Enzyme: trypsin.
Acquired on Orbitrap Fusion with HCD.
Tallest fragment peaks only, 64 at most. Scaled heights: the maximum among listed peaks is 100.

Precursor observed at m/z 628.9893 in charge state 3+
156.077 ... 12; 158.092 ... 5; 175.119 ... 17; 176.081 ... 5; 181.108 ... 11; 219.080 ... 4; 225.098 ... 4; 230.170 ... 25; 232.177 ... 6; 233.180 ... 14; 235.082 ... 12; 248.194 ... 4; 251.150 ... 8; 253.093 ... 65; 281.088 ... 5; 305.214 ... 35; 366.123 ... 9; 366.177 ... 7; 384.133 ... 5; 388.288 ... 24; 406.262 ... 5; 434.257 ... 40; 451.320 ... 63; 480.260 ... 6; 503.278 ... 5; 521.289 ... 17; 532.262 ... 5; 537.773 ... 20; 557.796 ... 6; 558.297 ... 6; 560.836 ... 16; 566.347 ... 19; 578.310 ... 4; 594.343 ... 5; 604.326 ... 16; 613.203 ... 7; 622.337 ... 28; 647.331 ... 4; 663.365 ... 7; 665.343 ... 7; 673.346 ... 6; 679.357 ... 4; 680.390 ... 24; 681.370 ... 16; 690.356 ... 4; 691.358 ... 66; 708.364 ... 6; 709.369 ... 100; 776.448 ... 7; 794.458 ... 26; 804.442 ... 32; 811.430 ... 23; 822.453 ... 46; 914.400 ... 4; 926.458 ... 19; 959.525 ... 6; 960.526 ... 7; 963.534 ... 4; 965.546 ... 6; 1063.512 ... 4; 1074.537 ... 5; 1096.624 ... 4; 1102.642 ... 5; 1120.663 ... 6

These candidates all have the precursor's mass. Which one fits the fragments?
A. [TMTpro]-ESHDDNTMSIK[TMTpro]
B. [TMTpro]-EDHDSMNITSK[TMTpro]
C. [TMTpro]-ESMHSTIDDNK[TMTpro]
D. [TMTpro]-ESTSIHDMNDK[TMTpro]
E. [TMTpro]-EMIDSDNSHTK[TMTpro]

Candidate D, [TMTpro]-ESTSIHDMNDK[TMTpro]. Number of matched b and y ions: 3 for A, 2 for B, 4 for C, 15 for D and 3 for E.

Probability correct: 99%
Assigned peaks: 225.098: int(HD-CO) | 251.150: int(IH) | 253.093: int(HD) | 305.214: whole tag | 366.177: int(IHD) | 384.133: int(HDM) | 406.262: a1 | 434.257: b1 | 451.320: y1 | 480.260: b6(2+) | 503.278: b2-H2O | 521.289: b2 | 532.262: y6(2+) | 537.773: b7(2+) | 566.347: y2 | 594.343: a3 | 604.326: b3-H2O | 622.337: b3 | 663.365: y3-NH3 | 680.390: y3 | 681.370: a4 | 691.358: b4-H2O | 709.369: b4 | 794.458: a5 | 804.442: b5-H2O | 811.430: y4 | 822.453: b5 | 926.458: y5 | 1063.512: y6 | 1074.537: b7